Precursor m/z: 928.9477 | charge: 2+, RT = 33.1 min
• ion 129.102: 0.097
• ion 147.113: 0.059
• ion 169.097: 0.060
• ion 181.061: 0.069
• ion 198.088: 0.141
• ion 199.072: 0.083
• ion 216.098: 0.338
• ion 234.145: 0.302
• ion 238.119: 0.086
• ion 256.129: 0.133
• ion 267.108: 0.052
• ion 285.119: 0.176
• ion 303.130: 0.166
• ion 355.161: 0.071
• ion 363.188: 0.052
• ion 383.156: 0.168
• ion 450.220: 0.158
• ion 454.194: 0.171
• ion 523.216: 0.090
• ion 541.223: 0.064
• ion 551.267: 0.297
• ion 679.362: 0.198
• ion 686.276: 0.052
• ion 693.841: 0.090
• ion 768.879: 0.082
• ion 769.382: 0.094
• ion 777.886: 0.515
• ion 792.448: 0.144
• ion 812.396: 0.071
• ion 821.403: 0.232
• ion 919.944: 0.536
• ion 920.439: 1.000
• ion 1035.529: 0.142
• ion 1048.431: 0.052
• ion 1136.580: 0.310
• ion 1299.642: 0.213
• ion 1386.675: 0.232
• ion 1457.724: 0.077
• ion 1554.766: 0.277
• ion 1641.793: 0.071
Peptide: QSSPASYTNELKTSESK
Confidence in the match: 99%
Other candidates: -
Molecular formula: C77H125N21O32
Error: +0.5 ppm
Backbone bonds with an ion: 14 of 16
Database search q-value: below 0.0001
From protein: LIM domain and actin-binding protein 1 (Lima1, Q9ERG0)
Residues: 281-297
Species: Mus musculus
Neutral mass: 1855.881 Da
Order not shown by the fragments: Q1-S2, N9-E10
Fragment assignments: 129.102 -> y(1)-H2O, 147.113 -> y(1), 169.097 -> int(PA), 198.088 -> b(2)-H2O, 199.072 -> b(2)-NH3, 216.098 -> b(2), 234.145 -> y(2), 238.119 -> int(SPA-H2O), 256.129 -> int(SPA), 285.119 -> b(3)-H2O, 303.130 -> b(3), 363.188 -> y(3), 383.156 -> b(4)-NH3, 450.220 -> y(4), 454.194 -> b(5)-NH3, 541.223 -> b(6)-NH3, 551.267 -> y(5), 679.362 -> y(6), 693.841 -> y(12) 2+, 768.879 -> y(14)-H2O 2+, 769.382 -> y(14)-H2O 2+ M+1, 777.886 -> y(14) 2+, 792.448 -> y(7), 812.396 -> y(15)-H2O 2+, 821.403 -> y(15) 2+, 919.944 -> precursor-H2O 2+, 920.439 -> precursor-NH3 2+, 1035.529 -> y(9), 1048.431 -> b(10)-NH3, 1136.580 -> y(10), 1299.642 -> y(11), 1386.675 -> y(12), 1457.724 -> y(13), 1554.766 -> y(14), 1641.793 -> y(15)

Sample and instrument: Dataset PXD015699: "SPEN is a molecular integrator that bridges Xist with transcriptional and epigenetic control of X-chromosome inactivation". Origin (species): Mus musculus. Conditions of this sample: material: nuclear extract; extract: GFP-trap immunoprecipitate. For digestion, trypsin was used. Instrument and fragmentation method: Q Exactive HF-X, HCD.